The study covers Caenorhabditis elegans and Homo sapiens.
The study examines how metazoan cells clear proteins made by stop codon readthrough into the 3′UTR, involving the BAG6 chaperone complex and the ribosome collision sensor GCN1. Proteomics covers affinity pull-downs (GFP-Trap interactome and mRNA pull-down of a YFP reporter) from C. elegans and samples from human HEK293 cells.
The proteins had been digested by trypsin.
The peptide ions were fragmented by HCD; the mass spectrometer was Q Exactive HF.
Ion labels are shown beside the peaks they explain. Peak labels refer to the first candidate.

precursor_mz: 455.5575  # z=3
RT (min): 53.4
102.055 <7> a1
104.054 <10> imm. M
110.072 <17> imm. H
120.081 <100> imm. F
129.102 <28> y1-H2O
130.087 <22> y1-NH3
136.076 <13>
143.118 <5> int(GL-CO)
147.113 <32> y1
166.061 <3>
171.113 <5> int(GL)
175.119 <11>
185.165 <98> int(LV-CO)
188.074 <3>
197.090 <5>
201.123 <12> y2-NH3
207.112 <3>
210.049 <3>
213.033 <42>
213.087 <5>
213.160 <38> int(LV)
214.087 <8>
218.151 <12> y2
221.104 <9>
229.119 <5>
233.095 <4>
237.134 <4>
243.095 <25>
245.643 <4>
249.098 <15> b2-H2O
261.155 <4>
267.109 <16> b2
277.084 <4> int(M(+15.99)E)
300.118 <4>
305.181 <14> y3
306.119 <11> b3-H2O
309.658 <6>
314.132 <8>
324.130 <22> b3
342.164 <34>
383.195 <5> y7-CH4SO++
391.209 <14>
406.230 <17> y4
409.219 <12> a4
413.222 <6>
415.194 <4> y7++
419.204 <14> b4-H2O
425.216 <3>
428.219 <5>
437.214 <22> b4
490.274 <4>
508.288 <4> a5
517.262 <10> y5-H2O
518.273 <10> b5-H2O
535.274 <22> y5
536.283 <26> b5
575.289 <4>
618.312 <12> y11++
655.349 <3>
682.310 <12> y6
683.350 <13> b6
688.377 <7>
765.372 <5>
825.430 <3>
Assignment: EHGLVFM(+15.99)ETSAK 99%
Modified residues: oxidation on M7
Calculated monoisotopic mass: 1363.6442 Da
Precursor error: +4.7 ppm
Bonds covered: 11 of 11
From protein: Ras-related protein Rab-2 (unc-108, A0A2C9C2Y0)
Measured neutral mass: 1363.651 Da
Residues the ladder does not order: none